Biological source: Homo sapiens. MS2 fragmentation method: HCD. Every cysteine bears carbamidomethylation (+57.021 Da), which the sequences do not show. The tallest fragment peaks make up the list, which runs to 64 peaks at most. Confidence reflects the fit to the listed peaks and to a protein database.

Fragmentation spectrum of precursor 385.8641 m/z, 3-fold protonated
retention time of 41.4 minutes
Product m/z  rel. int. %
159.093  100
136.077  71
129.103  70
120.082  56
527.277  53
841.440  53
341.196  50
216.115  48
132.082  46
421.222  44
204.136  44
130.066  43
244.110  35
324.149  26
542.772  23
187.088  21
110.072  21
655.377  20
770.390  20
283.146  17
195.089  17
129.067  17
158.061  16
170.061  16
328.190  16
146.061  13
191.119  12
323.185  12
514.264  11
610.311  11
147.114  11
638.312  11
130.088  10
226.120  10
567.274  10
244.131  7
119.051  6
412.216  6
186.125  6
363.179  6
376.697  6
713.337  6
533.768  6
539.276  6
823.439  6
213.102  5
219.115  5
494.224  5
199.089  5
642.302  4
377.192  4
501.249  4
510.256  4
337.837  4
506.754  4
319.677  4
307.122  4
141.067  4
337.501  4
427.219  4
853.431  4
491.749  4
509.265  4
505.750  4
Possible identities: {"AGWADKWHGK": "very high"}
Calculated monoisotopic mass: 1154.5621 Da; Protein's organism: Homo sapiens; Precursor neutral mass: 1154.570 Da; Residues the ladder does not order: A4-D5
Peak annotations:
y1 147.11
y2 204.14
y3 341.20
y4 527.28
y5 655.38
y5++ 328.19
y7 841.44
y7++ 421.22
y8++ 514.26
y9++ 542.77
b2 129.07
y1-H2O 129.10
y1-NH3 130.09
y2-H2O 186.13
y3-H2O 323.19
y4-H2O 509.27
y4-NH3 510.26
y5-NH3++ 319.68
y6-H2O++ 376.70
y6-NH3++ 377.19
y7-H2O++ 412.22
y8-NH3++ 505.75
y9-H2O++ 533.77
internal HG 195.09
internal GW-CO 216.12
internal GW 244.11
internal DK 244.13
internal WH 324.15
internal WADK 501.25
internal DKWH 567.27
H immonium 110.07
W immonium 159.09